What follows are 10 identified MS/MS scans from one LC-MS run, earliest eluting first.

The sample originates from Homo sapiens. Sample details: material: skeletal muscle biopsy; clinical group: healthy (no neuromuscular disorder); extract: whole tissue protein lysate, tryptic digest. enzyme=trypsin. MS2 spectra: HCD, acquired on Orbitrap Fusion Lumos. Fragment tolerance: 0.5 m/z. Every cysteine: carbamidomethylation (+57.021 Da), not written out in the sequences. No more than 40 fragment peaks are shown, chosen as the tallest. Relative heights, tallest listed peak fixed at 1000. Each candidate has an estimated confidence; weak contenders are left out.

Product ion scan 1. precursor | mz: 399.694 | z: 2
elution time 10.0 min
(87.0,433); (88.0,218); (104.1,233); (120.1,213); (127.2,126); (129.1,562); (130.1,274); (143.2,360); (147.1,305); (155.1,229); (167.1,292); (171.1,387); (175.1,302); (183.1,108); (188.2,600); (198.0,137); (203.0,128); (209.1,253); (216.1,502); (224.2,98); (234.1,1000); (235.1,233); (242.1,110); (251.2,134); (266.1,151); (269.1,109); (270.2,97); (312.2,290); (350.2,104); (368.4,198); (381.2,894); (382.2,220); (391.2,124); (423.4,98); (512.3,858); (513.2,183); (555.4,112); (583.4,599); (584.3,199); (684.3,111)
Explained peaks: {"147.1": "y1 +K", "234.1": "y2 +S", "381.2": "y3 +F", "512.3": "y4 +M", "583.4": "y5 +A", "684.3": "y6 +T", "216.1": "b2 +NT", "129.1": "y1-H2O", "198.0": "b2-H2O", "269.1": "b3-H2O", "87.0": "a1", "188.2": "a2", "104.1": "immonium M", "120.1": "immonium F", "382.2": "y3 13C", "513.2": "y4 13C", "584.3": "y5 13C"}
Sequence: NTAMFSK
Confidence: confident
Formula: C34H55N9O11S; Measured neutral mass: 797.373 Da

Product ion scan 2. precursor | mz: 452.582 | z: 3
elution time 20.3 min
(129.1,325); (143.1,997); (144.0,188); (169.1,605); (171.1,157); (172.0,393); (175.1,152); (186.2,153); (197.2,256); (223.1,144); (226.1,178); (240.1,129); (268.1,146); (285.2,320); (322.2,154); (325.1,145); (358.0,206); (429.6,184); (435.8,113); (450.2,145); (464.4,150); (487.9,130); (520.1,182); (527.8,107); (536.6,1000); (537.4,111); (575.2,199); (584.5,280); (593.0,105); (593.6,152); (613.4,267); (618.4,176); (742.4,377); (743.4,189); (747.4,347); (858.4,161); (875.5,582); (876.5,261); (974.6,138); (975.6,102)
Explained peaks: {"618.4": "y5", "747.4": "y6 +E", "875.5": "y7 +Q", "974.6": "y8 +V", "487.9": "y8²⁺", "536.6": "y9²⁺ +P", "358.0": "y9³⁺", "593.0": "y10²⁺ +L", "172.0": "b2 +NG", "285.2": "b3 +L", "143.1": "b3²⁺", "129.1": "y1-H2O", "268.1": "b3-NH3", "876.5": "y7 13C", "975.6": "y8 13C"}
Sequence: NGLPVQESDRLK
Confidence: confident
Formula: C57H98N18O20; Measured neutral mass: 1354.724 Da

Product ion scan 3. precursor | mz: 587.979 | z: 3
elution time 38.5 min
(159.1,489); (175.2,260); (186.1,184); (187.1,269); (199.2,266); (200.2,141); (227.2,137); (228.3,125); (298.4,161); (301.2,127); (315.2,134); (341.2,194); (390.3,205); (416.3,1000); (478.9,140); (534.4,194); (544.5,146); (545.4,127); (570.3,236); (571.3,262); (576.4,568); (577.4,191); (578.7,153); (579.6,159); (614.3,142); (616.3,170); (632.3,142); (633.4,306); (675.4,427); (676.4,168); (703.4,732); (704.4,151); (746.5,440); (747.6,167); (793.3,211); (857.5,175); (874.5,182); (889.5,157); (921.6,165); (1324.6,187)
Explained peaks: {"390.3": "y4", "576.4": "y6 +SV", "675.4": "y7 +V", "921.6": "y9 +DM", "478.9": "b8²⁺", "544.5": "b9²⁺ +M", "614.3": "b5-NH3", "577.4": "y6 13C", "676.4": "y7 13C"}
Sequence: TKYHTPLDMVSVTAAK
Confidence: fairly confident
Formula: C78H128N20O24S; Measured neutral mass: 1760.915 Da

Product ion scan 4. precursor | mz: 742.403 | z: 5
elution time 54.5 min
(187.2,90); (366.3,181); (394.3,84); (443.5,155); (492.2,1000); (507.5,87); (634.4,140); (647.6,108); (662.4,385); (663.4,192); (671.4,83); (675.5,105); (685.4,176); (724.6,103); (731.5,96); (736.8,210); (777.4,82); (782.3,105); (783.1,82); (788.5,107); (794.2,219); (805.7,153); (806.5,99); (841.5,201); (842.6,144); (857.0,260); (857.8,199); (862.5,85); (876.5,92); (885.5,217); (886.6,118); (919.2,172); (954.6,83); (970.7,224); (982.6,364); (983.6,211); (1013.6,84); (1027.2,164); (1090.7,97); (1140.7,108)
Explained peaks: {"634.4": "y5", "731.5": "y6 +P", "366.3": "y6²⁺", "788.5": "y7 +G", "885.5": "y8 +P", "443.5": "y8²⁺", "982.6": "y9 +P", "492.2": "y9²⁺", "857.0": "y24³⁺", "671.4": "b6", "841.5": "b8 +IG", "954.6": "b9 +I", "1140.7": "b11 +GE", "662.4": "b13²⁺ +PS", "886.6": "y8 13C", "983.6": "y9 13C"}
Sequence: VKAENEIGIGEPSLPSRPVVAKDPIEPPGPPTNFR
Confidence: fairly confident
Formula: C166H267N45O51; Measured neutral mass: 3706.979 Da

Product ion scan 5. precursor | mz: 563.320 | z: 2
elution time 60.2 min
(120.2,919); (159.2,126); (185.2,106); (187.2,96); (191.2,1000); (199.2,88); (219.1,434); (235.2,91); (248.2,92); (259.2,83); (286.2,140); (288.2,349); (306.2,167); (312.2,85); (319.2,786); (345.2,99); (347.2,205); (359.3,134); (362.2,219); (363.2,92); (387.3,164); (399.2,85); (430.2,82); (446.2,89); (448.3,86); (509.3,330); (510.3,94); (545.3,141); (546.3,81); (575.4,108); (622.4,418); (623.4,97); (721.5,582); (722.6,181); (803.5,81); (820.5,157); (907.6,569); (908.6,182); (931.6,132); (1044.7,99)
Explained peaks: {"248.2": "y2 +TK", "362.2": "y3 +N", "509.3": "y4 +F", "622.4": "y5 +L", "312.2": "y5²⁺", "721.5": "y6 +V", "820.5": "y7 +V", "907.6": "y8 +S", "219.1": "b2 +AF", "306.2": "b3 +S", "345.2": "y3-NH3", "803.5": "y7-NH3", "288.2": "b3-H2O", "387.3": "b4-H2O", "191.2": "a2", "120.2": "immonium F", "510.3": "y4 13C", "623.4": "y5 13C", "722.6": "y6 13C", "908.6": "y8 13C"}
Sequence: AFSVVLFNTK
Confidence: confident
Formula: C54H84N12O14; Measured neutral mass: 1124.625 Da

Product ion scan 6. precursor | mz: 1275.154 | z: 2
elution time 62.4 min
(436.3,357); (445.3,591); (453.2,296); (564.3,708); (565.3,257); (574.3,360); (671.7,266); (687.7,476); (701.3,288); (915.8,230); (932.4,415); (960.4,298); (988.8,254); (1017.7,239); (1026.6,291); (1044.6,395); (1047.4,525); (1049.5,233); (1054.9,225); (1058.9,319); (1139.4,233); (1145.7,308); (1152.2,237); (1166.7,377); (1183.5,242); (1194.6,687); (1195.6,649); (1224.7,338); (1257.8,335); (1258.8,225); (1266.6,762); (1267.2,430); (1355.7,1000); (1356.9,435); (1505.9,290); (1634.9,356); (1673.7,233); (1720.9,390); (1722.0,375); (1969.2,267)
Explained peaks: {"445.3": "y4", "574.3": "y5 +E", "687.7": "y6 +I", "915.8": "y8 +ID", "1044.6": "y9 +E", "1355.7": "y12 +PTL", "1720.9": "y15 +SMF", "436.3": "b4", "564.3": "b5 +Q", "701.3": "b6 +H", "1047.4": "b9 +QSM", "1194.6": "b10 +F", "1505.9": "b13 +PTL", "1634.9": "b14 +E", "988.8": "b17²⁺ +IDI", "1145.7": "b20²⁺ +EGQ", "1026.6": "y9-H2O", "1969.2": "y17-NH3", "1166.7": "a10", "1266.6": "parent-H2O²⁺", "565.3": "b5 13C", "1195.6": "b10 13C", "1356.9": "y12 13C", "1722.0": "y15 13C"}
Sequence: NLAHQHQSMFPTLEIDIEGQLK
Confidence: fairly confident
Formula: C112H177N31O35S; Measured neutral mass: 2548.293 Da

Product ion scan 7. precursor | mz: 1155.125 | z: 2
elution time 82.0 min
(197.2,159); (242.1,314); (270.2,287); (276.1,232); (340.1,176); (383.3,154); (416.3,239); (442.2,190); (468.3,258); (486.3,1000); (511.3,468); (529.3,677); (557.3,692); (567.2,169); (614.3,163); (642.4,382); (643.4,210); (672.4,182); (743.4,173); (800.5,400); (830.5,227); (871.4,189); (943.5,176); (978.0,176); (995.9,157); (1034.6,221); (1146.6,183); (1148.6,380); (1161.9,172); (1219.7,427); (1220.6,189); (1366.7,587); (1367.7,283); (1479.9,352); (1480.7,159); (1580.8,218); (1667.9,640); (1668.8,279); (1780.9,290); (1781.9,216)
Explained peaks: {"276.1": "y2 +EK", "486.3": "y4 +PI", "557.3": "y5 +A", "672.4": "y6 +D", "743.4": "y7 +A", "800.5": "y8 +G", "871.4": "y9 +A", "1034.6": "y10 +Y", "1148.6": "y11 +N", "1219.7": "y12 +A", "1366.7": "y13 +F", "1479.9": "y14 +L", "1580.8": "y15 +T", "1667.9": "y16 +S", "1780.9": "y17 +L", "416.3": "b4", "529.3": "b5 +L", "642.4": "b6 +L", "830.5": "b8 +ST", "943.5": "b9 +L", "1161.9": "b11 +FA", "468.3": "y4-H2O", "270.2": "b3-H2O", "511.3": "b5-H2O", "614.3": "a6", "643.4": "b6 13C", "1220.6": "y12 13C", "1367.7": "y13 13C", "1480.7": "y14 13C", "1668.8": "y16 13C", "1781.9": "y17 13C"}
Sequence: SSLKLLSTLFANYAGADAPIEK
Confidence: confident
Formula: C105H169N25O33; Measured neutral mass: 2308.235 Da

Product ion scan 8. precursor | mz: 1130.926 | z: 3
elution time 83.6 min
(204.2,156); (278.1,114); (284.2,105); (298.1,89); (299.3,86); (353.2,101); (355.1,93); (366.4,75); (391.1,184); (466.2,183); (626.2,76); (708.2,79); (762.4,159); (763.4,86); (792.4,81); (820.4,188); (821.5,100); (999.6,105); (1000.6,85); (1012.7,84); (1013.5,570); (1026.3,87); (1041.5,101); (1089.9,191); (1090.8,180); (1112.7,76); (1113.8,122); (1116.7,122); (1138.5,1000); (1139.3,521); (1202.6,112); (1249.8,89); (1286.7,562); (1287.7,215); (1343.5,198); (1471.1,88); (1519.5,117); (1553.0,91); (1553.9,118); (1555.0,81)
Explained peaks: {"999.6": "y9", "1112.7": "y10 +L", "1249.8": "y11 +H", "1041.5": "y19²⁺", "1089.9": "y20²⁺ +P", "1138.5": "y21²⁺ +P", "1202.6": "y23²⁺ +GA", "284.2": "b3 +GPE", "355.1": "b4 +A", "820.4": "b9", "1116.7": "b13", "792.4": "a9", "821.5": "b9 13C", "1000.6": "y9 13C"}
Sequence: GPEAPPSALPAGAPPPCTAVTSDHLNSLLGNILR
Confidence: fairly confident
Formula: C148H240N42O47S; Measured neutral mass: 3389.756 Da

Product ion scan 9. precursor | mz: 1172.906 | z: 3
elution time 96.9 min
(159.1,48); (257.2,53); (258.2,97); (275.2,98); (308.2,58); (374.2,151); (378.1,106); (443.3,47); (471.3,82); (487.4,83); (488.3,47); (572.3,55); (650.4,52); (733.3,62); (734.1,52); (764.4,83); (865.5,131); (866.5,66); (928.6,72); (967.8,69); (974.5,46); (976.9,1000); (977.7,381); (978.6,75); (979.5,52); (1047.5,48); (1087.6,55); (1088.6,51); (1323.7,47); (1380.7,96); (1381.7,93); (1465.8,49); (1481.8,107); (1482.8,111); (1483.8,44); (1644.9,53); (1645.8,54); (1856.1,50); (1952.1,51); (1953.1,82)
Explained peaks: {"275.2": "y2 +QK", "374.2": "y3 +V", "487.4": "y4 +I", "650.4": "y5 +Y", "865.5": "y7 +TN", "1323.7": "y11", "1380.7": "y12 +G", "1481.8": "y13 +T", "1644.9": "y14 +Y", "1952.1": "y17 +PPL", "976.9": "y17²⁺", "378.1": "b3 +FDD", "257.2": "y2-H2O", "258.2": "y2-NH3", "1047.5": "b10-H2O", "764.4": "y6 or b7", "159.1": "immonium W", "866.5": "y7 13C", "1381.7": "y12 13C", "1482.8": "y13 13C", "1645.8": "y14 13C"}
Sequence: FDDVSAESITLSWNPPLYTGGCQITNYIVQK
Confidence: fairly confident
Formula: C158H238N38O51S; Measured neutral mass: 3515.696 Da

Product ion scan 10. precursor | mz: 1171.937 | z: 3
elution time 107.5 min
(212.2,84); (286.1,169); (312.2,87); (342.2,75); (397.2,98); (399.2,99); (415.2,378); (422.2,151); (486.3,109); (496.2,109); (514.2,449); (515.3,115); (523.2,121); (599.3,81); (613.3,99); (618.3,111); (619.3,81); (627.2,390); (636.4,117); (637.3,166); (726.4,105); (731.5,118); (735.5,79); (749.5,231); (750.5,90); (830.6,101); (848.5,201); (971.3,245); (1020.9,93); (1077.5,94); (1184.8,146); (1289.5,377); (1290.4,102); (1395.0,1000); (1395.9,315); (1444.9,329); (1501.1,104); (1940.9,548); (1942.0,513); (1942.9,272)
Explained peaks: {"1940.9": "y17", "971.3": "y17²⁺", "1020.9": "y18²⁺ +V", "1289.5": "y23²⁺", "1395.0": "y25²⁺ +PN", "1501.1": "y27²⁺ +IV", "286.1": "b3 +DGL", "415.2": "b4 +E", "514.2": "b5 +V", "627.2": "b6 +I", "726.4": "b7 +V", "1444.9": "b27²⁺", "397.2": "b4-H2O", "496.2": "b5-H2O", "486.3": "a5", "599.3": "a6", "515.3": "b5 13C", "1942.0": "y17 13C"}
Sequence: DGLEVIVPNPITILVPSTGYPRPTATWCFGDK
Confidence: fairly confident
Formula: C161H249N39O47S; Measured neutral mass: 3512.789 Da